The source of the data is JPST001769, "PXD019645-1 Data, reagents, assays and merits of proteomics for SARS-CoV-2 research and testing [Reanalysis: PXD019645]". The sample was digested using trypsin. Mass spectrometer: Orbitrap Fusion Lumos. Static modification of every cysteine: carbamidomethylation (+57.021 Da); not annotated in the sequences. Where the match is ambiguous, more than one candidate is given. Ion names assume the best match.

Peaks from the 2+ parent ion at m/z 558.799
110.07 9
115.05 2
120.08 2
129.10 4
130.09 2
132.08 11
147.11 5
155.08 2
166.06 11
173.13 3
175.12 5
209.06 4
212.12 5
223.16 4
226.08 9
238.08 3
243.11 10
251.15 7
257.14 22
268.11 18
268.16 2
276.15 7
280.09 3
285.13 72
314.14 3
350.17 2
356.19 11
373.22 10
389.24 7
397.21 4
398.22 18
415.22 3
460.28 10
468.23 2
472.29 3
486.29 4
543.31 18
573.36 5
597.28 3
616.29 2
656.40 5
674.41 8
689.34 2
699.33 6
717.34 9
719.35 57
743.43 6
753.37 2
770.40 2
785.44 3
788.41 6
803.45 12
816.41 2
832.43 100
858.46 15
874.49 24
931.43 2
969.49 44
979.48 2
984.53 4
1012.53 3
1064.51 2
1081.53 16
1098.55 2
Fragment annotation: y1 +K (147.11), y2 +E (276.15), y3 +L (389.24), y4 +A (460.28), y5 +I (573.36), y6 +T (674.41), y7 +E (803.45), y8 +A (874.49), b2 +NQ (243.11), y1-H2O (129.10), y1-NH3 (130.09), y6-H2O (656.40), y7-H2O (785.44), y9-H2O (984.53), b2-NH3 (226.08)
Call: NQAETIALEK (near certain)
Share of listed intensity explained: 18%
Bond coverage: 8 of 9
Observed mass: 1115.583 Da
Residues the ladder does not order: N1-Q2